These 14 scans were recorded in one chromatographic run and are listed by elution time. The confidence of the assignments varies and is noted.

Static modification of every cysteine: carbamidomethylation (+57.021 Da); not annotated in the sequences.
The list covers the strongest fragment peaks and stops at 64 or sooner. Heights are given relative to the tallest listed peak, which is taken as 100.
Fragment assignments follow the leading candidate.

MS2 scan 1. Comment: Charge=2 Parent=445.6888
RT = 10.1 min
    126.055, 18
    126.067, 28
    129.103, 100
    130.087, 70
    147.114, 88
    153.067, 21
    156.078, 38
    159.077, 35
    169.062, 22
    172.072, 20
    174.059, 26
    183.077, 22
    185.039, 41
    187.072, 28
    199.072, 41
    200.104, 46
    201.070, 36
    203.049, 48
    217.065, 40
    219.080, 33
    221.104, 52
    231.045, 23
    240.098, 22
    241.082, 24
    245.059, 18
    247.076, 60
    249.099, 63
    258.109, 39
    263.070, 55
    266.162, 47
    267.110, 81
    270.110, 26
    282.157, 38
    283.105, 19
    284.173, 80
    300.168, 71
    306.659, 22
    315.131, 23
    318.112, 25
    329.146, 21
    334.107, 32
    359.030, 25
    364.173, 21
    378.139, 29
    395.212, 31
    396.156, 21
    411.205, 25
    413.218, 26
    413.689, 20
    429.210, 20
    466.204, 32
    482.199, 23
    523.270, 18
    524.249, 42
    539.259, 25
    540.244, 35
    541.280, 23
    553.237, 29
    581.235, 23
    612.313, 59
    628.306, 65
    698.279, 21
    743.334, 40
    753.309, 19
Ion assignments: y1 +K (147.114) | y2 +H(ox) (300.168) | y3 +E (429.210) | y5 +AQ (628.306) | y6 +D (743.334) | b2 +M(ox)D (263.070) | b3 +A (334.107) | y1-H2O (129.103) | y1-NH3 (130.087) | y2-H2O (282.157) | y4-H2O (539.259) | y4-NH3 (540.244) | b2-CH4SO (199.072) | b2-H2O (245.059) | b3-CH4SO (270.110) | precursor-CH4SO++ (413.689) | DAQ internal (315.131) | AQE internal (329.146) | AQEH(ox) internal (482.199)
Match: M(ox)DAQEH(ox)K (confidence 0.75); anything else (confidence 0.25)

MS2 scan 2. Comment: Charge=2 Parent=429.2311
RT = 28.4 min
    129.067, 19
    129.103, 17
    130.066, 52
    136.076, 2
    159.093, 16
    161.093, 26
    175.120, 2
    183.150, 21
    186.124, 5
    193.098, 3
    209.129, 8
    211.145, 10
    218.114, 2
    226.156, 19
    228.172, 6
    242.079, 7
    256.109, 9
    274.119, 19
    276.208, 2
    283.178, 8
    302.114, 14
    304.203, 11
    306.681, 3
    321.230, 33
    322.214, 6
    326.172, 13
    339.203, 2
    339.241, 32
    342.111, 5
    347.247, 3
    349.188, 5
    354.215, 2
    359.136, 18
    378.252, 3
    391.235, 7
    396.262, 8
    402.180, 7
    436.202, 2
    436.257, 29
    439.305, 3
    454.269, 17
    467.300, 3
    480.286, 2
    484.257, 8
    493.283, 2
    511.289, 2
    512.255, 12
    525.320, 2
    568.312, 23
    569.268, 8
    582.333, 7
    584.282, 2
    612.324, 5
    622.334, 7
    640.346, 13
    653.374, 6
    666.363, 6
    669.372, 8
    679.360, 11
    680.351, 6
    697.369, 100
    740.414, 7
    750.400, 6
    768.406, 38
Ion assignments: y2 +AA (161.093) | y3 +G (218.114) | b2 +KP (226.156) | b3 +I (339.241) | b4 +D (454.269) | b5 +W (640.346) | b6 +G (697.369) | b6++ (349.188) | b7 +A (768.406) | b2-NH3 (209.129) | b3-H2O (321.230) | b3-NH3 (322.214) | b4-H2O (436.257) | b5-H2O (622.334) | b6-H2O (679.360) | b7-H2O (750.400) | a6 (669.372) | a7 (740.414) | GA internal (129.067) | PI-CO internal (183.150) | PI internal (211.145) | DW-CO internal (274.119) | DW internal (302.114) | PID internal (326.172) | DWG internal (359.136) | PIDW internal (512.255) | Imm-W (159.093)
Match: KPIDWGAA (confidence 0.99)
Precursor mass error: +3.9 ppm | Source protein: Gamma-crystallin S (CRYGS, P22914)

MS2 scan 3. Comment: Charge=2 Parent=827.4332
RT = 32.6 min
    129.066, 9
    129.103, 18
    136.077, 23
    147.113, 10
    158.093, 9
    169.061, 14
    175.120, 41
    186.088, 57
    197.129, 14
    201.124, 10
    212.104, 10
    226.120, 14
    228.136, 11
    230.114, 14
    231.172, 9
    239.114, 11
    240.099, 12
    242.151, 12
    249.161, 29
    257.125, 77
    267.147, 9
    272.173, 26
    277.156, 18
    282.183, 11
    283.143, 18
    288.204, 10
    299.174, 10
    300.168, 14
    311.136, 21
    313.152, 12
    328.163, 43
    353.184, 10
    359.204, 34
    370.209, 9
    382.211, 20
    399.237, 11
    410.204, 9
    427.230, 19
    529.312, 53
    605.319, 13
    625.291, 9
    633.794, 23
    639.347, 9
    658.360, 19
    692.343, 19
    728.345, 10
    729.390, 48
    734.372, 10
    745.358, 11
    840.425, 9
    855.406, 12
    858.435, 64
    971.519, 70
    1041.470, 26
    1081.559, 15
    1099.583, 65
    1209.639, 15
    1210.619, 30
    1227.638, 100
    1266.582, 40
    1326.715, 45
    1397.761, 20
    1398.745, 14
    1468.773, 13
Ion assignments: y1 +R (175.120) | y2 +P (272.173) | y3 +S (359.204) | y5 +GL (529.312) | y6 +E (658.360) | y7 +A (729.390) | y8 +Q(deam) (858.435) | y9 +L (971.519) | y10 +Q (1099.583) | y11 +Q (1227.638) | y12 +V (1326.715) | y13 +A (1397.761) | y14 +A (1468.773) | b2 +GQ (186.088) | b3 +A (257.125) | b4 +A (328.163) | b5 +V (427.230) | y8-H2O (840.425) | y10-H2O (1081.559) | y11-H2O (1209.639) | y11-NH3 (1210.619) | y11-H2O++ (605.319) | b2-NH3 (169.061) | b3-H2O (239.114) | b3-NH3 (240.099) | b4-NH3 (311.136) | b5-NH3 (410.204) | a2 (158.093) | a4 (300.168) | a5 (399.237) | LS internal (201.124) | VQ internal (228.136) | QL internal (242.151) | AVQ internal (299.174) | QQL internal (370.209)
Match: GQAAVQQLQ(deam)AEGLSPR (confidence 0.99)
Precursor mass error: +2.2 ppm

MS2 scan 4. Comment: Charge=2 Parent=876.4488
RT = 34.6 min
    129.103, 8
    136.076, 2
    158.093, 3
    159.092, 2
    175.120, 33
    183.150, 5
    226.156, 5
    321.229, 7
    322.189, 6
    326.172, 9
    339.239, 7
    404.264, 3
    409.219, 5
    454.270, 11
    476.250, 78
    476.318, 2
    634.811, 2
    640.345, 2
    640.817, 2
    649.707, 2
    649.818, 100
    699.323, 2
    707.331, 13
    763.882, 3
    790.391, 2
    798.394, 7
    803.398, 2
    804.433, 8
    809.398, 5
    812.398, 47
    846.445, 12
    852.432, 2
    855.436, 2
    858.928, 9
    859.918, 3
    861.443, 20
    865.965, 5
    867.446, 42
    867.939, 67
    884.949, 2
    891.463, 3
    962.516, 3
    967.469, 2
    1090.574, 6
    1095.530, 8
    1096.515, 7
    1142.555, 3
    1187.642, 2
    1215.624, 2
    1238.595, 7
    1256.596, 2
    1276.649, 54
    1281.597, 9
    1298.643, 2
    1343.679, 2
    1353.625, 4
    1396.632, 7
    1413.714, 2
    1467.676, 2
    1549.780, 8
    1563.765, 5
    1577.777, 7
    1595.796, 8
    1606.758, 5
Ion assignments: y1 +R (175.120) | y2 +F (322.189) | y3 +S (409.219) | y7 (804.433) | y8 +S (891.463) | y9 +A (962.516) | y11 +GA (1090.574) | y12 +W (1276.649) | y13++ +D(na) (707.331) | y14++ +I (763.882) | y15++ +P (812.398) | b2 +KP (226.156) | b3 +I (339.239) | b4 +D(na) (476.250) | b7 +WGA (790.391) | b12 (1215.624) | b13 +Q (1343.679) | b15 +SF (1577.777) | y1-NH3 (158.093) | y13-NH3 (1396.632) | y15-NH3 (1606.758) | y15-H2O++ (803.398) | b3-H2O (321.229) | a15 (1549.780) | precursor-H2O++ (867.446) | precursor-NH3++ (867.939) | Imm-W (159.092)
Match: KPIDWGAASPAVQSFR with a sodium ion in place of a proton (+21.982 Da); the site is not settled (confidence 0.90)
Source protein: Gamma-crystallin S (CRYGS, P22914)

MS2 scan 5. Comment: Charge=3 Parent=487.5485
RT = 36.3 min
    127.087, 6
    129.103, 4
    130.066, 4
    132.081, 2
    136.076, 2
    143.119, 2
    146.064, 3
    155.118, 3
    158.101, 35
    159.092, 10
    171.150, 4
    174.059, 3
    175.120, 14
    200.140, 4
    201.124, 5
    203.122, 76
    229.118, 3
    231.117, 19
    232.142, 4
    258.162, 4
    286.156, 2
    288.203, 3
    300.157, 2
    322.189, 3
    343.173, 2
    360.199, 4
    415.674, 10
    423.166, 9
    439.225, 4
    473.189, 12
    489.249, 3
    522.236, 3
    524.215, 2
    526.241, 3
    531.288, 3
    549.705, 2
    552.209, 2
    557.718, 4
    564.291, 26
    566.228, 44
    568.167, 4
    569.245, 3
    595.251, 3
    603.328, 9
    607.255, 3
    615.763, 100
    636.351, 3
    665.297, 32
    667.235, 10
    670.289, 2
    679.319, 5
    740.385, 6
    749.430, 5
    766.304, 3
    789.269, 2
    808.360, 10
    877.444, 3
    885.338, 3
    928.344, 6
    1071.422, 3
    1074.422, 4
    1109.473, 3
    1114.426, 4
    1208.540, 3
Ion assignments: y1 +R (175.120) | y2 +G (232.142) | y3 +Q (360.199) | y5 +GF (564.291) | y6 +D (679.319) | y7 +E (808.360) | y8++ +D(na) (473.189) | y9++ +W (566.228) | y10++ +V (615.763) | y11++ +V (665.297) | b2 +MV (231.117) | y3-NH3 (343.173) | y8-NH3 (928.344) | y9-NH3 (1114.426) | y9-NH3++ (557.718) | y10-NH3++ (607.255) | a2 (203.122) | VW-CO internal (258.162) | VW internal (286.156) | VWD(na) internal (423.166) | VVWD(na) internal (522.236) | VWD(na)E internal (552.209) | WD(na)ED internal (568.167) | Imm-W (159.092)
Match: MVVWDEDGFQGR plus a sodium ion in place of a proton (+21.982 Da), site not determined (confidence 0.90)
Source protein: Beta-crystallin A4 (CRYBA4, P53673)

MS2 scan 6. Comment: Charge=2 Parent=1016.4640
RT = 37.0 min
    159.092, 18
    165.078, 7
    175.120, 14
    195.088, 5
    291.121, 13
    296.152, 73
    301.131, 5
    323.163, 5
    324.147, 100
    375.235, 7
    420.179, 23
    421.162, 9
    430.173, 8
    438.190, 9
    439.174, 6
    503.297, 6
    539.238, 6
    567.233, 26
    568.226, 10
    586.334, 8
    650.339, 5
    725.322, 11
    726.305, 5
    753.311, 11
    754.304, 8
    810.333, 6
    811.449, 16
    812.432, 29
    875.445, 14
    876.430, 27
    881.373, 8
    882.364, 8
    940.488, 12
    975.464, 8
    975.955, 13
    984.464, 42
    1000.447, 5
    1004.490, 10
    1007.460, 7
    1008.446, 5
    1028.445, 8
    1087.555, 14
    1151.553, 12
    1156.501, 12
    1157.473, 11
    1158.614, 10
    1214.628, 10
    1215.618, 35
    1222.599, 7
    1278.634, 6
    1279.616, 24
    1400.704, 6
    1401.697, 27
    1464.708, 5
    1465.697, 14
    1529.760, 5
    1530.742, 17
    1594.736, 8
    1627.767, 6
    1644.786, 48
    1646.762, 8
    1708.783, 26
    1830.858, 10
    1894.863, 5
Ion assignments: y1 +R (175.120) | y3 +SL (375.235) | y4 +Q (503.297) | y5 +M(ox) (650.339) | y7 +PQ(deam) (876.430) | y8 +Q (1004.490) | y9 +F (1151.553) | y10 +A (1222.599) | y11 +G (1279.616) | y12 +W (1465.697) | y13 +E (1594.736) | y14 +N (1708.783) | y15 +W (1894.863) | b2 +HW (324.147) | b3 +N (438.190) | b4 +E (567.233) | b5 +W (753.311) | b6 +G (810.333) | b7 +A (881.373) | b8 +F (1028.445) | b9 +Q (1156.501) | y5-CH4SO (586.334) | y7-CH4SO (812.432) | y8-CH4SO (940.488) | y9-CH4SO (1087.555) | y11-CH4SO (1215.618) | y12-CH4SO (1401.697) | y13-CH4SO (1530.742) | y14-CH4SO (1644.786) | y15-CH4SO (1830.858) | b3-H2O (420.179) | b3-NH3 (421.162) | a2 (296.152) | a4 (539.238) | a5 (725.322) | a8 (1000.447) | precursor-CH4SO++ (984.464) | precursor-H2O++ (1007.460) | WN internal (301.131) | WNE internal (430.173) | Imm-W (159.092)
Match: HWNEWGAFQPQ(deam)M(ox)QSLR (confidence 0.80); HWNEWGAFQ(deam)PQM(ox)QSLR (confidence 0.15)
Source protein: Beta-crystallin B1 (CRYBB1, P53674)

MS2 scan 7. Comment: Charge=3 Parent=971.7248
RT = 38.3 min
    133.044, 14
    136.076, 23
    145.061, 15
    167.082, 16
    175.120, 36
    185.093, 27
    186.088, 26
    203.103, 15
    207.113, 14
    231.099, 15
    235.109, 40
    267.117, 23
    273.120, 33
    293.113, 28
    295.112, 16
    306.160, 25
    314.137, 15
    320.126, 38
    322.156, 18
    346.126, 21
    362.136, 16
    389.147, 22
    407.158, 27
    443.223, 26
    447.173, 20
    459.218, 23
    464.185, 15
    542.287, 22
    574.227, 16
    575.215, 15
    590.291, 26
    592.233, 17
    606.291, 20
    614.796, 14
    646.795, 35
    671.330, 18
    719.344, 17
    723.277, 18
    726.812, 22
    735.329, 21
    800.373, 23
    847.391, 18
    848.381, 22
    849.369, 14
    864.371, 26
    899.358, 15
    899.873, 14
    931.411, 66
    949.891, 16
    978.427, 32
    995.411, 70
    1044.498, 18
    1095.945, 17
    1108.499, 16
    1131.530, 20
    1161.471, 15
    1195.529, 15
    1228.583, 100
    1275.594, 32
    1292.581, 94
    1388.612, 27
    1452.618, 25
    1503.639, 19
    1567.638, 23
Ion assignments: y1 +R (175.120) | y2 +M(ox) (322.156) | y3 +H (459.218) | y4 +F (606.291) | y5 +Q(deam) (735.329) | y6 +E (864.371) | y7 +M (995.411) | y8 +I (1108.499) | y9 +S (1195.529) | y10 +P (1292.581) | y10++ (646.795) | y11 +C (1452.618) | y11++ (726.812) | y12 +D (1567.638) | y14++ +TE (899.358) | y15++ +T (949.891) | y17++ +YE (1095.945) | y18++ +M (1161.471) | b3 +GDF (320.126) | b4 +S (407.158) | b5 +G (464.185) | b6 +Q (592.233) | b7 +M (723.277) | y4-CH4SO (542.287) | y5-CH4SO (671.330) | y6-CH4SO (800.373) | y7-CH4SO (931.411) | y8-CH4SO (1044.498) | y9-CH4SO (1131.530) | y10-CH4SO (1228.583) | y10-CH4SO++ (614.796) | y11-CH4SO (1388.612) | y12-CH4SO (1503.639) | b4-H2O (389.147) | b6-H2O (574.227) | b6-NH3 (575.215) | a2 (145.061) | PS-H2O internal (167.082) | PS internal (185.093) | GQ internal (186.088) | TT internal (203.103) | FS-CO internal (207.113) | ET internal (231.099) | FS internal (235.109) | MY-CO internal (267.117) | SGQ internal (273.120) | YE internal (293.113) | MY internal (295.112) | TED internal (346.126) | TTED internal (447.173) | Imm-C(cam) (133.044) | Imm-Y (136.076)
Match: GDFSGQMYETTEDCPSIMEQ(deam)FHM(ox)R (confidence 0.60); GDFSGQMYETTEDCPSIMEQ(deam)FH(ox)MR (confidence 0.30); GDFSGQMYETTEDCPSIM(ox)EQ(deam)FHMR (confidence 0.10)
Source protein: Gamma-crystallin S (CRYGS, P22914)

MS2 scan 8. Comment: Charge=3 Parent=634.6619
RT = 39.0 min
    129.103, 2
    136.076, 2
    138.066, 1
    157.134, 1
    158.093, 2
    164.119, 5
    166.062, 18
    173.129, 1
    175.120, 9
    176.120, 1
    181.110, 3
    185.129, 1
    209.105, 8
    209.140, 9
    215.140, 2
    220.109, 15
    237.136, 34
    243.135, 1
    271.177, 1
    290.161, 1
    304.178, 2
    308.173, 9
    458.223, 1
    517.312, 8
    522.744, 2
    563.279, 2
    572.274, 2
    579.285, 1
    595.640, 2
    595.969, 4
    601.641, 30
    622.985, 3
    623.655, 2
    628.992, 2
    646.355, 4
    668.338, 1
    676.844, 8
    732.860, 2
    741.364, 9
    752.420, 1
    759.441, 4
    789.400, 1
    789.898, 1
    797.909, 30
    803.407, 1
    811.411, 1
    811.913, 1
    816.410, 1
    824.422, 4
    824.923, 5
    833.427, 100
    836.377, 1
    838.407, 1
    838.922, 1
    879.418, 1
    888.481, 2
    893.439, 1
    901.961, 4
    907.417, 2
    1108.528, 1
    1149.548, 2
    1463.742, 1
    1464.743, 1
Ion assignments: y1 +R (175.120) | y4 +TQL (517.312) | y5 +E (646.355) | y6 +L (759.441) | y9++ +SQE(na) (563.279) | y11++ +QV (676.844) | y12++ +E (741.364) | y13++ +L (797.909) | y14++ +A (833.427) | y15++ +H (901.961) | y15+++ (601.641) | b2 +VH (237.136) | b3 +A (308.173) | b10++ (572.274) | y1-NH3 (158.093) | y2-NH3 (271.177) | y7-NH3 (893.439) | y9-NH3 (1108.528) | y11-NH3++ (668.338) | y12-NH3++ (732.860) | y13-NH3++ (789.400) | y14-H2O++ (824.422) | b3-H2O (290.161) | a2 (209.140) | precursor-NH3+++ (628.992) | AL-CO internal (157.134) | HA-CO internal (181.110) | AL internal (185.129) | HA internal (209.105) | LE-CO internal (215.140) | LE internal (243.135) | y13-NH3++ iso1 (789.898) | y14-H2O++ iso1 (824.923)
Match: VHALEQVSQELETQLR and a sodium ion in place of a proton (+21.982 Da), position not fixed by the fragments (confidence 0.90)
Source protein: Phakinin (BFSP2, Q13515)

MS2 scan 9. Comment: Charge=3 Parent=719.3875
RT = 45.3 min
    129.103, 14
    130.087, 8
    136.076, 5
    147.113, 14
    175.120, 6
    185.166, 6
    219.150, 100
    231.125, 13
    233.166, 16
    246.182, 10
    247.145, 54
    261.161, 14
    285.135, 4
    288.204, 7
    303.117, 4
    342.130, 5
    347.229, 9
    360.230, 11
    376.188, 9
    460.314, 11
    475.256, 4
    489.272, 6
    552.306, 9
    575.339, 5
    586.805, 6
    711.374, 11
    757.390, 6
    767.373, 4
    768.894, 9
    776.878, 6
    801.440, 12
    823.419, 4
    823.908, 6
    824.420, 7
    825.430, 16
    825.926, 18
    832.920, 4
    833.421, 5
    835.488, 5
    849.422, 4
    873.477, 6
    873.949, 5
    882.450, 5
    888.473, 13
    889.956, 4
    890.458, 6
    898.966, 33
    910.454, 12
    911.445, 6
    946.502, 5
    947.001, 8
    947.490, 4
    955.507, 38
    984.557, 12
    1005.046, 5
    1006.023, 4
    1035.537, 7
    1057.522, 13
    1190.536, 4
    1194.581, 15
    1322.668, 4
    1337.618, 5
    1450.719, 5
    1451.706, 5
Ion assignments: y1 +K (147.113) | y2 +V (246.182) | y3 +T (347.229) | y4 +L (460.314) | y5 +D (575.339) | y7 +PE(na) (823.419) | y8 +S (910.454) | y9 +F (1057.522) | y10 +H (1194.581) | y11 +K (1322.668) | y12++ +V (711.374) | y13++ +D (768.894) | y14++ +L (825.430) | y15++ +F (898.966) | y16++ +I (955.507) | y17++ +V (1005.046) | b2 +FV (247.145) | b3 +I (360.230) | y1-H2O (129.103) | y1-NH3 (130.087) | y15-H2O++ (889.956) | y15-NH3++ (890.458) | y16-H2O++ (946.502) | y16-NH3++ (947.001) | a2 (219.150) | IF-CO internal (233.166) | IF internal (261.161) | HF internal (285.135) | FLD internal (376.188) | FLDV internal (475.256) | IFLD internal (489.272) | y14++ iso1 (825.926)
Match: FVIFLDVKHFSPEDLTVK, carrying a sodium ion in place of a proton (+21.982 Da) at an undetermined site (confidence 0.90)
Source protein: Alpha-crystallin A chain (CRYAA, P02489)

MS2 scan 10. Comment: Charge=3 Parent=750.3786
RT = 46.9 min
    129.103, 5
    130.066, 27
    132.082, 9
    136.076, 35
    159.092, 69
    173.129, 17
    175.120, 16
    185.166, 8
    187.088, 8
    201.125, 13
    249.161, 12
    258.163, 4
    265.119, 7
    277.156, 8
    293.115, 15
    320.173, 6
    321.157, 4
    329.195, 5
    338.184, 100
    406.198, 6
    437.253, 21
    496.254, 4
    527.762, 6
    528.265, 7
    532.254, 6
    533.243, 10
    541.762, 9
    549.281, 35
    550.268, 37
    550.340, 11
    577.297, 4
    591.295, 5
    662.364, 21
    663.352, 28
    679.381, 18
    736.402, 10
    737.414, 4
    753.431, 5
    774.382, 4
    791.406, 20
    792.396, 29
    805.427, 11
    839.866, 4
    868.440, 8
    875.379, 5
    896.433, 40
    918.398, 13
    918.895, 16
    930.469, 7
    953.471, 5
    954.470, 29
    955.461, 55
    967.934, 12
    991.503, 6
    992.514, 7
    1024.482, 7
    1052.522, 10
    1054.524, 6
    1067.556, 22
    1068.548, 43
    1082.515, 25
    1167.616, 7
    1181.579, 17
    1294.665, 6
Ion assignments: y1 +R (175.120) | y4 +PN(deam)Y (550.268) | y5 +L (663.352) | y6 +E (792.396) | y7 +Y (955.461) | y8 +L (1068.548) | y9 +V (1167.616) | b2 +SL (201.125) | b3 +H (338.184) | b4 +V (437.253) | b5 +L (550.340) | b6 +E (679.381) | b7 +G (736.402) | b8 +C (896.433) | b9 +W (1082.515) | b9++ (541.762) | b10 +V (1181.579) | b10++ (591.295) | b11 +L (1294.665) | y2-NH3 (321.157) | y4-H2O (532.254) | y4-NH3 (533.243) | y6-H2O (774.382) | b3-H2O (320.173) | a2 (173.129) | a8 (868.440) | a9 (1054.524) | LY-CO internal (249.161) | YE-CO internal (265.119) | LY internal (277.156) | YE internal (293.115) | LYE internal (406.198) | Imm-Y (136.076) | Imm-W (159.092)
Match: SLHVLEGCWVLYELPN(deam)YR (confidence 0.95)
Precursor mass error: +6.8 ppm | Source protein: Gamma-crystallin C (CRYGC, P07315)

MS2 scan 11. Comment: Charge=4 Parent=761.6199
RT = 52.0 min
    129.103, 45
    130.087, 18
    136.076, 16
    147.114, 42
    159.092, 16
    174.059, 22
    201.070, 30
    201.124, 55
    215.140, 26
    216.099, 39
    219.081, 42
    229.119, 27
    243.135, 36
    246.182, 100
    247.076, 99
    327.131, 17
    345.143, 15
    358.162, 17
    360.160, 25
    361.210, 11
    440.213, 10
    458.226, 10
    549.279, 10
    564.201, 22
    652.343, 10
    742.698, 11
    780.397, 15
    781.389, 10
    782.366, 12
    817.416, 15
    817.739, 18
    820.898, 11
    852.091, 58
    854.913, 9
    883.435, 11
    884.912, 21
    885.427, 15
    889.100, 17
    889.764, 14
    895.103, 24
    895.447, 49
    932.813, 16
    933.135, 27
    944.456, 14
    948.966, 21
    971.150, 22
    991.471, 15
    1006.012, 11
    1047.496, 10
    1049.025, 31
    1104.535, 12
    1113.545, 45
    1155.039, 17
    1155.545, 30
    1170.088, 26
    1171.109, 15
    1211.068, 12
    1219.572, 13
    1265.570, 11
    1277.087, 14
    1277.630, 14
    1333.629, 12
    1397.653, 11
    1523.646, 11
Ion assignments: y1 +K (147.114) | y2 +V (246.182) | y3 +D (361.210) | y6 +YEE (782.366) | y12 (1397.653) | y15++ +EEL (884.912) | y16++ +K (948.966) | y18++ +SL (1049.025) | y19++ +E (1113.545) | y19+++ (742.698) | y20++ +I (1170.088) | y20+++ (780.397) | y22++ +SQ (1277.630) | y22+++ (852.091) | y23+++ +E (895.103) | y24+++ +L (932.813) | y25+++ +D (971.150) | b2 +MD (247.076) | b3 +L (360.160) | b16++ (895.447) | b22++ (1277.087) | y1-H2O (129.103) | y1-NH3 (130.087) | y19-H2O++ (1104.535) | y23-NH3++ (1333.629) | a2 (219.081) | SL internal (201.124) | LE-CO internal (215.140) | SQ internal (216.099) | DL internal (229.119) | LE internal (243.135) | ESQ-H2O internal (327.131) | ESQ internal (345.143) | DLE internal (358.162) | LESQ internal (458.226) | Imm-Y (136.076)
Match: MDLESQIESLKEELGSLSRN(deam)YEEDVK via the M+1 peak (confidence 0.90)
Source protein: Phakinin (BFSP2, Q13515)

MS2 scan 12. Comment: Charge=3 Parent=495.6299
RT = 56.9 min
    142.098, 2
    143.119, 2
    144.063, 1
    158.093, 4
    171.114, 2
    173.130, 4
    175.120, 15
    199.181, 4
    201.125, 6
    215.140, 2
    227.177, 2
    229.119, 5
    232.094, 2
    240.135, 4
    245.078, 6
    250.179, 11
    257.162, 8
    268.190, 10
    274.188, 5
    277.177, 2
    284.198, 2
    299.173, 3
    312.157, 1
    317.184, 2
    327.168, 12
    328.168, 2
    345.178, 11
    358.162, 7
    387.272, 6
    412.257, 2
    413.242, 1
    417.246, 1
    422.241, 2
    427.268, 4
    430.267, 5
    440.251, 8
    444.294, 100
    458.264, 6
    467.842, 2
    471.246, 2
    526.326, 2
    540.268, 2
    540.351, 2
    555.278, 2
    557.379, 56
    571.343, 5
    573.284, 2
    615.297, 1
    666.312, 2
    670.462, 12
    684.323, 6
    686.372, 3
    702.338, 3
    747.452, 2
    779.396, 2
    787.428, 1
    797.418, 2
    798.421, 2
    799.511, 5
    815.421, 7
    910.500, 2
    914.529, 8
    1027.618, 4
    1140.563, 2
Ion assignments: y1 +R (175.120) | y2 +V (274.188) | y3 +L (387.272) | y4 +G (444.294) | y5 +I (557.379) | y6 +L (670.462) | y7 +E (799.511) | y8 +N(deam) (914.529) | y9 +L (1027.618) | b2 +IS (201.125) | b4 +GS (345.178) | b5 +I (458.264) | b6 +L (571.343) | b7 +N(deam) (686.372) | b8 +E (815.421) | y1-NH3 (158.093) | y2-NH3 (257.162) | y4-NH3 (427.268) | y5-NH3 (540.351) | b3-H2O (240.135) | b4-H2O (327.168) | b5-H2O (440.251) | b8-H2O (797.418) | b9-H2O (910.500) | a2 (173.130) | a4 (317.184) | a5 (430.267) | a8 (787.428) | IG-CO internal (143.119) | IG internal (171.114) | IL-CO internal (199.181) | IL internal (227.177) | LN(deam) internal (229.119) | SGS internal (232.094) | N(deam)E internal (245.078) | LIG internal (284.198) | LN(deam)E internal (358.162) | ELIG internal (413.242) | ILN(deam)E internal (471.246)
Match: ISGSILN(deam)ELIGLVR (confidence 0.99)
Precursor mass error: +4.6 ppm | Source protein: Cullin-associated NEDD8-dissociated protein 1 (CAND1, Q86VP6)

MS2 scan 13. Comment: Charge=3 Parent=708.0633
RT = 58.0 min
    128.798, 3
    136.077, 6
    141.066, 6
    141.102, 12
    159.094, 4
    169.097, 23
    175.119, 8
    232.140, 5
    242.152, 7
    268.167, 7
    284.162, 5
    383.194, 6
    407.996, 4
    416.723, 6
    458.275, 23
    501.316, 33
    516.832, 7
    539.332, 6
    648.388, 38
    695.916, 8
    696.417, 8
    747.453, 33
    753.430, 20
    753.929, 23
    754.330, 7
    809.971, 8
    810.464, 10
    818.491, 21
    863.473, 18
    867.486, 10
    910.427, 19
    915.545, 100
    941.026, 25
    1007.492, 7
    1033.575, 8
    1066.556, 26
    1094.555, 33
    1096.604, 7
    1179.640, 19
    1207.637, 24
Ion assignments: y1 +R (175.119) | y2 +G (232.140) | y5 +GVL (501.316) | y6 +F (648.388) | y7 +V (747.453) | y8 +A (818.491) | y9 +P (915.545) | y9++ (458.275) | y15++ (753.430) | y16++ +L (809.971) | y17++ +D (867.486) | y18++ +F (941.026) | b3 +AAV (242.152) | b9 (910.427) | b11 +LA (1094.555) | b12 +L (1207.637) | a11 (1066.556) | a12 (1179.640) | PA-CO internal (141.102) | PA internal (169.097) | PAV internal (268.167) | y15++ iso1 (753.929)
Match: AAVFDLDGVLALPAVFGVLGR plus a sodium ion in place of a proton (+21.982 Da), site not determined (confidence 0.90)
Source protein: Bifunctional epoxide hydrolase 2 (EPHX2, P34913)

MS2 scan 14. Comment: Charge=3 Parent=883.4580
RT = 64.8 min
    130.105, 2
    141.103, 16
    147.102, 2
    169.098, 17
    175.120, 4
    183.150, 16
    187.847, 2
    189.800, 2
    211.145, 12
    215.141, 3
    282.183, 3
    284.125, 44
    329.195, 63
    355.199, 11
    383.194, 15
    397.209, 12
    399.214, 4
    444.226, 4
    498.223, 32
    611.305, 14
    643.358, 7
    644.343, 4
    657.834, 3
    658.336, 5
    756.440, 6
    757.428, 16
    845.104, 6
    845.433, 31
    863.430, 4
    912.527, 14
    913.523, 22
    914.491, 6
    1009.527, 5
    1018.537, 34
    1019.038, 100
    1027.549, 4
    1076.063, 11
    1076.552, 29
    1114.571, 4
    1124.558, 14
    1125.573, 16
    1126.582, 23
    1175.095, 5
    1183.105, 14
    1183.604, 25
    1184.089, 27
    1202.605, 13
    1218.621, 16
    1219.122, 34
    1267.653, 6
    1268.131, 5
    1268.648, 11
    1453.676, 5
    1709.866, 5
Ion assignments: y1 +R (175.120) | y3 +GP (329.195) | y6 +TVN (643.358) | y7 +L (756.440) | y9 +GV (912.527) | y10 +D (1027.549) | y11 +S (1114.571) | y22++ (1126.582) | y23++ +D (1184.089) | y25++ +PA (1268.131) | b2 +IP (211.145) | b3 +A (282.183) | b4 +D (397.209) | y12-H2O (1183.604) | y23-H2O++ (1175.095) | a2 (183.150) | PAD internal (284.125) | PADV internal (383.194)
Match: IPADVDPLTITSSLSSDGVLTVNGPR plus an aluminium ion in place of three protons (+23.958 Da), site not determined (confidence 0.40); anything else (confidence 0.60)

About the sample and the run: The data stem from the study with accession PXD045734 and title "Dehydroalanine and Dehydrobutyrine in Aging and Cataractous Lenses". The sample derives from Homo sapiens. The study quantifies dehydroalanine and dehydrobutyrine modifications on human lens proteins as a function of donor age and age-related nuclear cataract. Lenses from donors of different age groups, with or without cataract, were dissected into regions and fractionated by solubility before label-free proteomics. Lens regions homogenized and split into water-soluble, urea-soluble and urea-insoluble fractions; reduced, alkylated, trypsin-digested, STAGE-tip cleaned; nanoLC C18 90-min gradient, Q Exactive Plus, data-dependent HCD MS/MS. The sample: material: lens fiber cells; extract: urea-insoluble fraction. Cleaved with trypsin. Note that fragmentation was by HCD.